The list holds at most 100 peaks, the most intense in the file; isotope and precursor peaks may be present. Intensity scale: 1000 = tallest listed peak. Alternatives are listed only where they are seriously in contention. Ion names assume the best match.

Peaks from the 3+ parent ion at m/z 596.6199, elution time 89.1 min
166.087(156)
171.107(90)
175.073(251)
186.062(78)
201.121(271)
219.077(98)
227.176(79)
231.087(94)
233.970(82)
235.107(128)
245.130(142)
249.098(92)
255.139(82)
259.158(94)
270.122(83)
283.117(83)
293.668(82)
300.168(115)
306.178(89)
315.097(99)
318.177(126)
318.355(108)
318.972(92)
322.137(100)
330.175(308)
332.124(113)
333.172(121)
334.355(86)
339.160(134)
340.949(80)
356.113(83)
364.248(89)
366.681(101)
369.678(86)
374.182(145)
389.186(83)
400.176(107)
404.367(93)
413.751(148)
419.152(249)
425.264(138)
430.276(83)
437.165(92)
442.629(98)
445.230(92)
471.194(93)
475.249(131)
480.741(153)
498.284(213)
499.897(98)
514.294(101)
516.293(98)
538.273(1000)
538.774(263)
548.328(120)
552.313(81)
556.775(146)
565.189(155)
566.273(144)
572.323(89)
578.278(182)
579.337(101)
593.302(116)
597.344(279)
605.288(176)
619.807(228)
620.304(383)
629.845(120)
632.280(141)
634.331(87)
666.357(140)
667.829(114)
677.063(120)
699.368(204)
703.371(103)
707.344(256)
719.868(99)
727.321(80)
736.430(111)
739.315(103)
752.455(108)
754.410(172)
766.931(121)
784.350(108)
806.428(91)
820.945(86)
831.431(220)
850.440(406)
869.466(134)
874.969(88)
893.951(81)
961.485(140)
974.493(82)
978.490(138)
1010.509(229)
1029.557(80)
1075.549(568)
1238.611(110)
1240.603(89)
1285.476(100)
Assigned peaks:
ion	m/z
y3	425.26
y4	572.32
y5	703.37
y6	850.44
y7	978.49
y8	1075.55
y8^2	538.27
y9	1238.61
y9^2	619.81
y11^2	719.87
b4	437.17
y7-17	961.49
y10-17^2	667.83
b3-18	332.12
b4-18	419.15
a2	175.07
a3	322.14
y8^2 M+1	538.77
Assignment: DSFSLYPQFMFHLR (confidence 0.99)
Modified residues: none
Theoretical neutral mass: 1786.8501 Da
Mass error: -6.8 ppm
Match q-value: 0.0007
Taxon: Rattus norvegicus
Observed mass: 1786.838 Da
Cleavage: one end was not made by the enzyme

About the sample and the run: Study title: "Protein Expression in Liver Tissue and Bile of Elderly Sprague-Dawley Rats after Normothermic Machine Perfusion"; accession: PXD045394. Derived from Rattus norvegicus. Liver tissue homogenized and lyophilized; bile after 6 h perfusion; FASP digestion and desalting; nanoHPLC (UltiMate 3000) coupled to ESI-QTOF Impact II; ProteinScape label-free quantification, emPAI for bile. enzyme=trypsin. The mass spectrometer used for acquisition was impact II.